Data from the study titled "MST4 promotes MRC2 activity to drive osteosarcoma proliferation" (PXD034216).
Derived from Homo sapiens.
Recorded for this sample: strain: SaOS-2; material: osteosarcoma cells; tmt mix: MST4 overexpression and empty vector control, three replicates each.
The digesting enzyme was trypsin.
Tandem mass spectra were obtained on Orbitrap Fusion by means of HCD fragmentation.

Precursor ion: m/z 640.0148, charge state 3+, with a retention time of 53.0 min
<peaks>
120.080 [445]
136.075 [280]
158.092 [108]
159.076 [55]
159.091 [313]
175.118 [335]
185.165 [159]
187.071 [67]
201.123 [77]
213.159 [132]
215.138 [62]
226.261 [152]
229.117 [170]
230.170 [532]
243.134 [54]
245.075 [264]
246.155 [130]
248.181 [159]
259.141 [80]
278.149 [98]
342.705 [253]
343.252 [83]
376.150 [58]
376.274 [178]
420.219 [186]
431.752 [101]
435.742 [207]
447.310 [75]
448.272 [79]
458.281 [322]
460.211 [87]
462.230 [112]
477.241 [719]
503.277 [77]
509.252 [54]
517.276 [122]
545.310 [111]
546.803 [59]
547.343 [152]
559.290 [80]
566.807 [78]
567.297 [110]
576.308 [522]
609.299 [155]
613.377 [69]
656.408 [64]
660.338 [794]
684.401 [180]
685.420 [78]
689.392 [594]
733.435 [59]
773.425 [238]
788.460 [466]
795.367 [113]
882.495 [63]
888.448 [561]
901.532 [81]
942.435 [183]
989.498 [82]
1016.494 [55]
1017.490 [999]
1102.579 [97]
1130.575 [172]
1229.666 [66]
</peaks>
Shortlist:
1. (+229.16)-K(+100.02)SDIDEIVLVGGSTR (0.90)
PTMs: a TMT 6/10/11-plex tag on the N-terminus and succinylation on K1
Share of listed intensity explained: 63%
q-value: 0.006
Protein's organism: Homo sapiens
Measured neutral mass: 1917.023 Da
Order not shown by the fragments: G12-T14
Annotated peaks: 1017.490 is b6, 660.338 is b3, 477.241 is y5, 689.392 is y7, 888.448 is b5, 230.170 is whole tag, 576.308 is y6, 788.460 is y8, 175.118 is y1, 458.281 is b1, 245.075 is internal-DE, 773.425 is b4, 420.219 is y4, 1130.575 is b7, 229.117 is internal-DI, 185.165 is internal-IV-CO, 213.159 is internal-IV, 545.310 is b2, 158.092 is y1-NH3, 1102.579 is a7, 460.211 is y5-NH3, 989.498 is a6, 259.141 is y2-NH3, 201.123 is internal-DI-CO, 215.138 is internal-EI-CO, 243.134 is internal-EI, 509.252 is b6++